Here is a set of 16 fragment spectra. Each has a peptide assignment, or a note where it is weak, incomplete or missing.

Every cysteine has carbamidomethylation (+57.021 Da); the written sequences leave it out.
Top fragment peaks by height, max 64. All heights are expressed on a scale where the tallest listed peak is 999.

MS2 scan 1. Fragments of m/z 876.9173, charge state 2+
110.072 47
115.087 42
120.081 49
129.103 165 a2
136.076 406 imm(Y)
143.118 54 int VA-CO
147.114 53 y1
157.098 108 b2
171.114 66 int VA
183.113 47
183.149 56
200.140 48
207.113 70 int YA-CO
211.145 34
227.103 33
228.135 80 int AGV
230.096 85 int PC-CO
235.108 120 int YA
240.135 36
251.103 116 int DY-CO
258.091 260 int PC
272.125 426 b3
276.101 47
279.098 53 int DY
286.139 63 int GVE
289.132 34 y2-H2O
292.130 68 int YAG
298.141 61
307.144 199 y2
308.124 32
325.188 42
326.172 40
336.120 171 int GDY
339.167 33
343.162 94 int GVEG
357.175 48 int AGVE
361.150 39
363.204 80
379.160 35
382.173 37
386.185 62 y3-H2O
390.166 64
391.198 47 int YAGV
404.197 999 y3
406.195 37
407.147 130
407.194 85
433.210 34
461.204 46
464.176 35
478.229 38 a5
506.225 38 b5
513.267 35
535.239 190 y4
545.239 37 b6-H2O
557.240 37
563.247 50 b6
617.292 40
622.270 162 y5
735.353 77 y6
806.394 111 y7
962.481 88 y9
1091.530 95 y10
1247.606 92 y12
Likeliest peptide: VGDYAGVEGVALSMPCK
Posterior probability: 98%
Formula: C75H121N19O25S2 | Order not fixed by the main ion series: V1-G2, Y4-A5, G9-V10

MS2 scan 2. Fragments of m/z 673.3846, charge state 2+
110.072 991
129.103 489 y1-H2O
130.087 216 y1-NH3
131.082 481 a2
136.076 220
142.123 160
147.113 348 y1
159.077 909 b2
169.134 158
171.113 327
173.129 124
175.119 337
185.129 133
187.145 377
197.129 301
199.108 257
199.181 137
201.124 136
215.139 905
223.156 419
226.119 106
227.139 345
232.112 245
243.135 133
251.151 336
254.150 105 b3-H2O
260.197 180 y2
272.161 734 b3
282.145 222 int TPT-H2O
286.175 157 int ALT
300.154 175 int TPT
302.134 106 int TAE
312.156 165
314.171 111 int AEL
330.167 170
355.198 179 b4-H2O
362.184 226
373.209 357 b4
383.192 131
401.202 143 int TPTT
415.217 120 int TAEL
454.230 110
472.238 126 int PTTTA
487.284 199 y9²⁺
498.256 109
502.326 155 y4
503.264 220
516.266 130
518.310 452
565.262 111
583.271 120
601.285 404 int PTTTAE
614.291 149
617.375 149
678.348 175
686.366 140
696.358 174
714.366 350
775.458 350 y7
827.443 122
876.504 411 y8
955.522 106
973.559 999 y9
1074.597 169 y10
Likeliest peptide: SALTPTTTAELIK
Posterior probability: 99%
Formula: C59H104N14O21 | Order not fixed by the main ion series: S1-A2, T7-A9, E10-L11

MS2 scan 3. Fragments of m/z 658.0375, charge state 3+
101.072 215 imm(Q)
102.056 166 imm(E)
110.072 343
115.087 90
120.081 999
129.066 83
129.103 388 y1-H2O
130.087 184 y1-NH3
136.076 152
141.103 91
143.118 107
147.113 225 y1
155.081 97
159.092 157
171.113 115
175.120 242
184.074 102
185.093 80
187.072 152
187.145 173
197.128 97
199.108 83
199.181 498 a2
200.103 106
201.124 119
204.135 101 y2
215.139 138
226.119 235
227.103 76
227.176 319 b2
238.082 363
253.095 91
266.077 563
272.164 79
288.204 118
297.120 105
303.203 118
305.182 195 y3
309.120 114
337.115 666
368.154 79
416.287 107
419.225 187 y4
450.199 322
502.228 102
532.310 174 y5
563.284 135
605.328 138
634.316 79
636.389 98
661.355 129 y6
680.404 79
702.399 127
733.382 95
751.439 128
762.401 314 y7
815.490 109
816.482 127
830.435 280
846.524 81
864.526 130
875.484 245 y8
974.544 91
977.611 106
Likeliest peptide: ILATTLGEQAVLTELNTGK
Posterior probability: 99%
Formula: C86H150N22O30 | Order not fixed by the main ion series: A3-V11

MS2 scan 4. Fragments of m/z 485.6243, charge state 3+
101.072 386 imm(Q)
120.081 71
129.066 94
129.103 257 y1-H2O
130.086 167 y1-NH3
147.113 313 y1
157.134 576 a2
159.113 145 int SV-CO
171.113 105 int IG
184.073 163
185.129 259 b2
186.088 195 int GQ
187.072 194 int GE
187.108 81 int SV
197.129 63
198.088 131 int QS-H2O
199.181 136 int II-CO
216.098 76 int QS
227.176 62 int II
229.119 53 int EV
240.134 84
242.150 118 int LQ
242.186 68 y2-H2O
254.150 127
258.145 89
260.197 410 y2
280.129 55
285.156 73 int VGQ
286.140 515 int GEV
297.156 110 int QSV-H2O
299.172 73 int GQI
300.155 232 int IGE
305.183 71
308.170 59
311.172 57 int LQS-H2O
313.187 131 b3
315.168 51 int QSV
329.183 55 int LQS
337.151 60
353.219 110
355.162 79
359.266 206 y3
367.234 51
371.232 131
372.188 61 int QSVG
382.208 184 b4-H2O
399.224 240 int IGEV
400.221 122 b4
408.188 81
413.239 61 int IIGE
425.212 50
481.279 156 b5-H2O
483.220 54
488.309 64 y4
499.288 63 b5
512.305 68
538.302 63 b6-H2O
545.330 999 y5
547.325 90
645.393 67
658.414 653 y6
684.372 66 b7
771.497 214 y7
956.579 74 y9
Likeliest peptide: ALQSVGQIIGEVLK
Posterior probability: 99%
Formula: C65H115N17O20 | Order not fixed by the main ion series: A1-L2, G6-Q7

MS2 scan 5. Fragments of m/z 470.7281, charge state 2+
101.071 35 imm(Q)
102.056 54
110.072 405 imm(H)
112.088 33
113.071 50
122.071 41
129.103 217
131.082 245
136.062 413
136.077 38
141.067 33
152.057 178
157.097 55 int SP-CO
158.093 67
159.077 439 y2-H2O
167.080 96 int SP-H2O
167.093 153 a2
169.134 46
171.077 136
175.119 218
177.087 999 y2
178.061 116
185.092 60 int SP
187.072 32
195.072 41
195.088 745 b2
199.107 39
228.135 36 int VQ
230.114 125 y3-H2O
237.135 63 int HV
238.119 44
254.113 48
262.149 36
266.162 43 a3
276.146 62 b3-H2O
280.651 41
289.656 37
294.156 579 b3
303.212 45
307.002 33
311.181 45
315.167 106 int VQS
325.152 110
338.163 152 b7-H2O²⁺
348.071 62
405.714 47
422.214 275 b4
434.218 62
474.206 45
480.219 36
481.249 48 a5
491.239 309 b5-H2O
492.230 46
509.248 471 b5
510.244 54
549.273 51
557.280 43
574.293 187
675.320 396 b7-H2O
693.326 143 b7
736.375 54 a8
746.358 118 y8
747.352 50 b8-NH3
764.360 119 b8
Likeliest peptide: GHVQSPSASA
Posterior probability: 99%
Formula: C38H61N13O15 | Order not fixed by the main ion series: G1-H2, P6-S7, S9-A10

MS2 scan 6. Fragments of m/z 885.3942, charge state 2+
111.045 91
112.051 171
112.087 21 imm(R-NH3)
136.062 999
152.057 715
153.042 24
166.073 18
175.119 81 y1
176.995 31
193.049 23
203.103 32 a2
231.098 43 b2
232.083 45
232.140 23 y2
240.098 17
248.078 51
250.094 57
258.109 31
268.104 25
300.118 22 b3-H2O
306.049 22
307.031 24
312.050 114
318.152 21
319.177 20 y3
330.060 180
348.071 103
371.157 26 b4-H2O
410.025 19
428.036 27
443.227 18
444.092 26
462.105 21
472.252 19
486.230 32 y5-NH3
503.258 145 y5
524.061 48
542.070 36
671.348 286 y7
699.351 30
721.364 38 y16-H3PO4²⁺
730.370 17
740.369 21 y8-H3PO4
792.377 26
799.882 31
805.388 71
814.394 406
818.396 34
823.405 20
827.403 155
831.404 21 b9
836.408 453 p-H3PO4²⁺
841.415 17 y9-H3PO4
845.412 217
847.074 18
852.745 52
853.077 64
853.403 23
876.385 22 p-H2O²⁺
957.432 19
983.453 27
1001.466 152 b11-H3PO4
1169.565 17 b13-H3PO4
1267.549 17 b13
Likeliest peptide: TESAAASGRTS[Phospho]PAPSSGR
Posterior probability: 85%
Formula: C66H113N24O31P | Order not fixed by the main ion series: T1-E2, S3-R9, T10-S11, P12-A13, P14-S15

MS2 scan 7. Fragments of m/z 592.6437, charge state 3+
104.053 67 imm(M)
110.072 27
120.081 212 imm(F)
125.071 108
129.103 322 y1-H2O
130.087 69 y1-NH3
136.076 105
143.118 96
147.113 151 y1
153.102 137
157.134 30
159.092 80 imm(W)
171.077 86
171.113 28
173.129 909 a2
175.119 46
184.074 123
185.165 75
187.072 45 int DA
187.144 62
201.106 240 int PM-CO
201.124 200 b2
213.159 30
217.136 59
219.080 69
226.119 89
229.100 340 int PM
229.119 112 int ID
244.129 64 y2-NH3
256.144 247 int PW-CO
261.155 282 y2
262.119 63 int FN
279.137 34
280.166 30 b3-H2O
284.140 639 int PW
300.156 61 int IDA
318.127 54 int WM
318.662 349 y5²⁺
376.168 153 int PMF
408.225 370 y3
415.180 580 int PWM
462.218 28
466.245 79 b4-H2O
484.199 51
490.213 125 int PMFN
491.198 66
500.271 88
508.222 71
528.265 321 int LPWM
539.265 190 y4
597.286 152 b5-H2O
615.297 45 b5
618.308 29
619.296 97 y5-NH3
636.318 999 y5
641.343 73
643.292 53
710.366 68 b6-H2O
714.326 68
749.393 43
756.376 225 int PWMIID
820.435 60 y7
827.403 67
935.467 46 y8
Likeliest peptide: SLPWMIIDALPMFNK
Posterior probability: 99%
Formula: C84H130N18O20S2 | Order not fixed by the main ion series: S1-L2, P3-M5, A9-L10

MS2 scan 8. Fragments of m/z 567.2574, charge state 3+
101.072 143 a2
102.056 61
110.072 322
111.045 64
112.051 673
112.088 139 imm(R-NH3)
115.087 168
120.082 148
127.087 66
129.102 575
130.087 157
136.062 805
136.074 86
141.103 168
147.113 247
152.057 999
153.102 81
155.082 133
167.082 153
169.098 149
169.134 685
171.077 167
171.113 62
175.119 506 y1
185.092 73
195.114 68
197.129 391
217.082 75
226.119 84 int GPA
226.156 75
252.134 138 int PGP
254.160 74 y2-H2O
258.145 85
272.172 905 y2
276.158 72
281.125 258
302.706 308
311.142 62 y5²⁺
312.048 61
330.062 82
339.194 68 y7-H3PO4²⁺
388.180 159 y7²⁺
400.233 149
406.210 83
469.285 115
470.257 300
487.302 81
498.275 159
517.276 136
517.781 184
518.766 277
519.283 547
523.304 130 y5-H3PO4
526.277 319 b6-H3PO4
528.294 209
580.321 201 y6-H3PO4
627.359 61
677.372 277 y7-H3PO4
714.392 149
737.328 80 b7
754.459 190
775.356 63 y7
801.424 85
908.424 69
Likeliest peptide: AGRTS[Phospho]ALSTPGPAT[Phospho]PR
Posterior probability: 55%
Other contenders: AGRT[Phospho]SALSTPGPAT[Phospho]PR [20%]; AGRTSALS[Phospho]TPGPAT[Phospho]PR [5%]
Too few site-determining ions to place the modification firmly.

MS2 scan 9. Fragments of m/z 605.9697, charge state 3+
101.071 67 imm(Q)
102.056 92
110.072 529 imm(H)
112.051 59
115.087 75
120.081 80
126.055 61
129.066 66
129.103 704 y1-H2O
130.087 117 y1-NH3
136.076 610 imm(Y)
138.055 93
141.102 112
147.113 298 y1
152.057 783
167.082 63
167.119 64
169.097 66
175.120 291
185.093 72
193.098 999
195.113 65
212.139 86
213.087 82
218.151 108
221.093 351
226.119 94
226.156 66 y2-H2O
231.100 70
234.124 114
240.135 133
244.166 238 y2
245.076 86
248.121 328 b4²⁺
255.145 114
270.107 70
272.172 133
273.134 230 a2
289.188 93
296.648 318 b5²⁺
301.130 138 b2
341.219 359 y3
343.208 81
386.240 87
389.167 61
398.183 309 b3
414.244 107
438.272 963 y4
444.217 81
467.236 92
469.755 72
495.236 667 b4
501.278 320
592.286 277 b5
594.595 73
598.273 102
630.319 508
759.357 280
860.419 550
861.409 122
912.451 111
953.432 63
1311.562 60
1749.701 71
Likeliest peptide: HYPPPPQSAGSSATPPPK
Posterior probability: 90%
Formula: C82H122N22O25 | Order not fixed by the main ion series: H1-Y2, P6-T14

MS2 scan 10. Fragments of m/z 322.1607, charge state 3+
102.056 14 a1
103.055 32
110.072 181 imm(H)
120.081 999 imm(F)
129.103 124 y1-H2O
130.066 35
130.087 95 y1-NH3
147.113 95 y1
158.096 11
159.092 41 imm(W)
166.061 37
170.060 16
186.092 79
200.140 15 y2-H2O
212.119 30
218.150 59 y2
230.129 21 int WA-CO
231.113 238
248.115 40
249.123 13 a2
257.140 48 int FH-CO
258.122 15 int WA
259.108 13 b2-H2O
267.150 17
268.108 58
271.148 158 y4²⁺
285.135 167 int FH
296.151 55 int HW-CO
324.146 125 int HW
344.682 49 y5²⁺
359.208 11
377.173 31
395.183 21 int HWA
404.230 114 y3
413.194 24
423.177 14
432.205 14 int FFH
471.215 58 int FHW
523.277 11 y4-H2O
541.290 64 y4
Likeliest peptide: EFFHWAK
Posterior probability: 99%
Formula: C49H61N11O10 | Order not fixed by the main ion series: E1-F2

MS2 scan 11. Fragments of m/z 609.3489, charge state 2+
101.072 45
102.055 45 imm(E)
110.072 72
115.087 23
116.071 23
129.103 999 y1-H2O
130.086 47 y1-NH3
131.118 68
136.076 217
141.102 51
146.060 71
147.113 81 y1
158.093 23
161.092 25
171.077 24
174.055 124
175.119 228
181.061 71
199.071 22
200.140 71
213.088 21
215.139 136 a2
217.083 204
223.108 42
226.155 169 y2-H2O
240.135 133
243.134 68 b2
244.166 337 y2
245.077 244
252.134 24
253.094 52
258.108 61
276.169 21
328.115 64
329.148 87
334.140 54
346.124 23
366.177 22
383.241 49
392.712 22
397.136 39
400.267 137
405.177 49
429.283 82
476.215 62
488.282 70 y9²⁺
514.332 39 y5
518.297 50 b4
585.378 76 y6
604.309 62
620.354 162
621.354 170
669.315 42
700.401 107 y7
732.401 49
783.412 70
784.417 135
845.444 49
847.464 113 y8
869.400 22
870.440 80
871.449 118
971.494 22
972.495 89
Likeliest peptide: LEKFDAAAKPK
Posterior probability: 99%
Formula: C56H92N14O16 | Order not fixed by the main ion series: L1-E2, A7-K9

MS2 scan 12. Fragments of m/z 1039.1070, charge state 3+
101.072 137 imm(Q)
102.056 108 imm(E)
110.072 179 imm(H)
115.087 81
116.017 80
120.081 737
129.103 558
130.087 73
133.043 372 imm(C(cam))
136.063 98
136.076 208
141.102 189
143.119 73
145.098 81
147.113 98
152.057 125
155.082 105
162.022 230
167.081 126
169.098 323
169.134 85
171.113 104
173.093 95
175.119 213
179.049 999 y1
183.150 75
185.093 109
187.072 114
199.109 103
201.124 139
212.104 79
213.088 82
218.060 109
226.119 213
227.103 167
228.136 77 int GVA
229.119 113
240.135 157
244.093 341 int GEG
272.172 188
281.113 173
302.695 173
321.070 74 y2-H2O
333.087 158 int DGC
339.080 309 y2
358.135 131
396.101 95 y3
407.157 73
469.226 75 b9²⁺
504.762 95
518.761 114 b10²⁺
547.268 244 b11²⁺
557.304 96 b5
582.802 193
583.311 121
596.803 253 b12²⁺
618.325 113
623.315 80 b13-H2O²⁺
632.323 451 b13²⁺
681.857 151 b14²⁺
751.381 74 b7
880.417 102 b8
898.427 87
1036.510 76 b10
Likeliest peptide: KIEGEGHEGVGVAVLGEDQGEGGEGDVDGCC
Posterior probability: 90%
Formula: C124H195N37O53S2 | Order not fixed by the main ion series: K1-E5, G6-H7, L15-D28

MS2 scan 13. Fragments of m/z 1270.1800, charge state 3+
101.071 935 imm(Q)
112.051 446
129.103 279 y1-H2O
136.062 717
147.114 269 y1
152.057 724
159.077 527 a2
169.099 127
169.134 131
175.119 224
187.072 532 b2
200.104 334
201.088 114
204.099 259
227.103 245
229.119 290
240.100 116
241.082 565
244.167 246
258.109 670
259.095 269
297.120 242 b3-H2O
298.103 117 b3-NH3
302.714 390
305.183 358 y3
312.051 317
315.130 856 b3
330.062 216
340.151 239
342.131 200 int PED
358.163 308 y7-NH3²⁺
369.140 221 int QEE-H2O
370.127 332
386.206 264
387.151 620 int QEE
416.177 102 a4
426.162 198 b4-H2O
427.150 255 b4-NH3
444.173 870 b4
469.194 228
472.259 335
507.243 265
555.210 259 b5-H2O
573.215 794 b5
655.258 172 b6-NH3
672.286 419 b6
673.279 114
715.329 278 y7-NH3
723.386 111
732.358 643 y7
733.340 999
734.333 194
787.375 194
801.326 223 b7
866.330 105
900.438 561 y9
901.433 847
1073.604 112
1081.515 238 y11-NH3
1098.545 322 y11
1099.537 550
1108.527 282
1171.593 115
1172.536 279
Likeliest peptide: DAQEEVEAPVPEDSHNADETAGS[Phospho]AT[Phospho]PTPAPESNGTK
Posterior probability: 25%
Other contenders: DAQEEVEAPVPEDS[Phospho]HNADETAGS[Phospho]ATPTPAPESNGTK [15%]; DAQEEVEAPVPEDSHNADET[Phospho]AGSAT[Phospho]PTPAPESNGTK [15%]; DAQEEVEAPVPEDSHNADET[Phospho]AGS[Phospho]ATPTPAPESNGTK [15%]
Too few site-determining ions to place the modification firmly.

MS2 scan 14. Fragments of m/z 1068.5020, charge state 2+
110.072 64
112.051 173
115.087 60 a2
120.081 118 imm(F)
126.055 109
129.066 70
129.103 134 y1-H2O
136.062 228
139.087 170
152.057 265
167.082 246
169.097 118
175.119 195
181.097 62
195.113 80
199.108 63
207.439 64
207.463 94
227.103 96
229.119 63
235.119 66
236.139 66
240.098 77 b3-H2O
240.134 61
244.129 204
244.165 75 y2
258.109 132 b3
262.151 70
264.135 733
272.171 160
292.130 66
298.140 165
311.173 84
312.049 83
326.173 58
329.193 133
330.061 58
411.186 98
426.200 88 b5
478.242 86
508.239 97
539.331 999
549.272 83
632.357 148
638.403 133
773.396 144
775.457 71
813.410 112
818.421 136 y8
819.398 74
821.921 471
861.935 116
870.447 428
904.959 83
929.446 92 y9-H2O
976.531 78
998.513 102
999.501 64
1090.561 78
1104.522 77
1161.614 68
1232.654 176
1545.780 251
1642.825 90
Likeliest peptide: AADAPDSDSFLVEPTTSSTPK
Posterior probability: 60%

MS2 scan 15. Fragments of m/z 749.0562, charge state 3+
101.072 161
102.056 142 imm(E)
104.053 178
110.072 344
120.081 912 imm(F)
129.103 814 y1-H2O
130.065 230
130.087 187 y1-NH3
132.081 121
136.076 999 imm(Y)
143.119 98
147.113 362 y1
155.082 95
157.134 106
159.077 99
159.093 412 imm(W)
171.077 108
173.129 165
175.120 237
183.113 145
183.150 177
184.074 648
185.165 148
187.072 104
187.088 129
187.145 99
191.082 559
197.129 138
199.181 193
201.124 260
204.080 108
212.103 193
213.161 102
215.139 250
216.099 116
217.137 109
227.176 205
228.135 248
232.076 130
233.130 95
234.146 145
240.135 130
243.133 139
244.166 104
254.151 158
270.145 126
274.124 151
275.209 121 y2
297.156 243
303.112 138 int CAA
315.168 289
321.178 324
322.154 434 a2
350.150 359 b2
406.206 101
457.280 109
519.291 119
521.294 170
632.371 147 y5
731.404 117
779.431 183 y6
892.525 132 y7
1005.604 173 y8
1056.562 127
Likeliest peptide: YWLCAATSSSIIIFDLEKK
Posterior probability: 90%
Formula: C104H161N23O30S | Order not fixed by the main ion series: Y1-W2, L3-I11, D15-E17

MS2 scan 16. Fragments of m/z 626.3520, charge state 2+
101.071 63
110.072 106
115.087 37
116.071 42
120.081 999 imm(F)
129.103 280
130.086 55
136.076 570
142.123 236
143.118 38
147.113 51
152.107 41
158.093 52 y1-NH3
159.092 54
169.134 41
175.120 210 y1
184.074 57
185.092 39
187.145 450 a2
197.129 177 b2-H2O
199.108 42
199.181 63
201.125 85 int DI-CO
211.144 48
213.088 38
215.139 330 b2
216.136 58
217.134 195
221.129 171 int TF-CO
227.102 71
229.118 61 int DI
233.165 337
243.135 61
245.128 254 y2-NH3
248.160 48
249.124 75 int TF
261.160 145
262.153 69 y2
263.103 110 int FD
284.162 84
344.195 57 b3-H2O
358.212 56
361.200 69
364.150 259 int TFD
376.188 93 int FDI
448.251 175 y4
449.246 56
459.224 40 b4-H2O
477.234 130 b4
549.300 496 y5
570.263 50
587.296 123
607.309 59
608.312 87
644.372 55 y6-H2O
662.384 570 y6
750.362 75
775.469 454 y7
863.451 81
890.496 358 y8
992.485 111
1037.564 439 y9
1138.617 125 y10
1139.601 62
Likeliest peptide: ITFDILTSVSR
Posterior probability: 99%
Formula: C56H94N14O18 | Order not fixed by the main ion series: S8-V9

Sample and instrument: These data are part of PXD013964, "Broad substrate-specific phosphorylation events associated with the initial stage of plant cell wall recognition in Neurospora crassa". The sample was prepared from Neurospora crassa. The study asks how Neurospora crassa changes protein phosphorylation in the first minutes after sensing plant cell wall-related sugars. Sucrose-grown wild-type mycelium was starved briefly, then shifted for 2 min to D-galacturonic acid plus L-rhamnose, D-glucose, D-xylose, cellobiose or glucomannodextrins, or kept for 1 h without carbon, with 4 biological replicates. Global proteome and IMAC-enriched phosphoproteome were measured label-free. Cleavage enzyme: trypsin. The measurements were made on Q Exactive.